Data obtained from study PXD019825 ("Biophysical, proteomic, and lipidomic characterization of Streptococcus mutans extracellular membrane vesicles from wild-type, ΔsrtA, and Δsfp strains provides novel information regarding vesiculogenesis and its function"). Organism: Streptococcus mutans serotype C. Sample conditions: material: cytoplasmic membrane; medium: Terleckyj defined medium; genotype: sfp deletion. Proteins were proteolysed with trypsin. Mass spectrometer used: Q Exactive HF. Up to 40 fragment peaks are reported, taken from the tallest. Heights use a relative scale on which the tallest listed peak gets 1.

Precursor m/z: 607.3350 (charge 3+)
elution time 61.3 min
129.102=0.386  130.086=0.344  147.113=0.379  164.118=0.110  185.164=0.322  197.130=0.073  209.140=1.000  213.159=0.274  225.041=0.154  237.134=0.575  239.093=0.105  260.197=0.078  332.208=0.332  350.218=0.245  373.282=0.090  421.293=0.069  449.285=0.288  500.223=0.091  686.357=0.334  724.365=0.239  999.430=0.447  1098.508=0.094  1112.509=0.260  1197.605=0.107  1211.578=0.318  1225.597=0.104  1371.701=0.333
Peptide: HVLVPGLTDRDEDLIK
Posterior probability: 0.90
Formula: C80H134N22O26
Theoretical neutral mass: 1818.9840 Da
Mass error: -0.4 ppm
Bonds covered: 6 of 15
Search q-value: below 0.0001
Protein match: Pyruvate formate-lyase-activating enzyme (act, O68575)
Order not shown by the fragments: H1-V2, P5-D13
Fragment matches: y1-H2O at 129.102 | y1-NH3 at 130.086 | y1 at 147.113 | internal VL-CO at 185.164 | internal VP at 197.130 | a2 at 209.140 | internal VL at 213.159 | b2 at 237.134 | y2 at 260.197 | b3-H2O at 332.208 | b3 at 350.218 | y3 at 373.282 | a4 at 421.293 | b4 at 449.285 | y12++ at 686.357 | b13++ at 724.365 | y12 at 1371.701